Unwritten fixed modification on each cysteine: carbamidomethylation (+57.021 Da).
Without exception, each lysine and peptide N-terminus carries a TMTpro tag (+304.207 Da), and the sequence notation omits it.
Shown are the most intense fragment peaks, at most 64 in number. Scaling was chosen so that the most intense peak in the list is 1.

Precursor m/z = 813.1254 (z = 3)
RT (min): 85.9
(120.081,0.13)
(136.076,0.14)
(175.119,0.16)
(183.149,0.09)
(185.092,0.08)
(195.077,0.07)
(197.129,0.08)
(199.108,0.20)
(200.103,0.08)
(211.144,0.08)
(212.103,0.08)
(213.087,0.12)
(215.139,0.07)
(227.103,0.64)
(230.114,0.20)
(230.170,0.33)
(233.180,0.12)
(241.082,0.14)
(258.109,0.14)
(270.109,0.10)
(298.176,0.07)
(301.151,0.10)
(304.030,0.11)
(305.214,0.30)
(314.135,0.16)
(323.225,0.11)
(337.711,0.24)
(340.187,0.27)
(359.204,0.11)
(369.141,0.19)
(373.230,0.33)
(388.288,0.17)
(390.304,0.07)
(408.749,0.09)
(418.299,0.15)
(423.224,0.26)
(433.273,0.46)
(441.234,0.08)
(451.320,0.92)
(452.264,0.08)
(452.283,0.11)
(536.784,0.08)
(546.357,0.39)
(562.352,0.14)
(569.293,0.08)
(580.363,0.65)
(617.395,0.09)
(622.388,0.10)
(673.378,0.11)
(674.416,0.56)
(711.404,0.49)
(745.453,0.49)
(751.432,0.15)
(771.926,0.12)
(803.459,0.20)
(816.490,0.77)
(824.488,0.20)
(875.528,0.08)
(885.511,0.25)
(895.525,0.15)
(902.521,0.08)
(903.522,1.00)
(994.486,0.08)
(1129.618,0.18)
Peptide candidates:
#1 QLQAASPELTQAALMEK - 99%
Modifications: only the fixed ones
Precursor error: +0.0 ppm
Matched intensity: 66%
Cleavages seen: 12 of 16
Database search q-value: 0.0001
Precursor neutral mass: 2436.354 Da
Residues the ladder does not order: P7-E8, L9-A12
Explained peaks:
185.092: SP internal
197.129: LT-H2O internal
199.108: PE-CO internal
200.103: QA internal
212.103: TQ-H2O internal
215.139: LT internal
227.103: PE internal
230.114: TQ internal
301.151: TQA internal
305.214: tag ion
314.135: SPE internal
340.187: PEL internal
433.273: b1
441.234: PELT internal
451.320: y1
546.357: b2
562.352: y2-H2O
569.293: PELTQ internal
580.363: y2
674.416: b3
711.404: y3
745.453: b4
816.490: b5
824.488: y4
875.528: a6
885.511: b6-H2O
895.525: y5
903.522: b6
1129.618: b8

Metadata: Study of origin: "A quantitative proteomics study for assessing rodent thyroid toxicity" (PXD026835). Source organism: Rattus norvegicus. The sample: strain: Wistar (RjHan:WI), male; material: liver; fraction: 2. The protease here was trypsin. Precursors were fragmented using HCD; instrument: Q Exactive HF.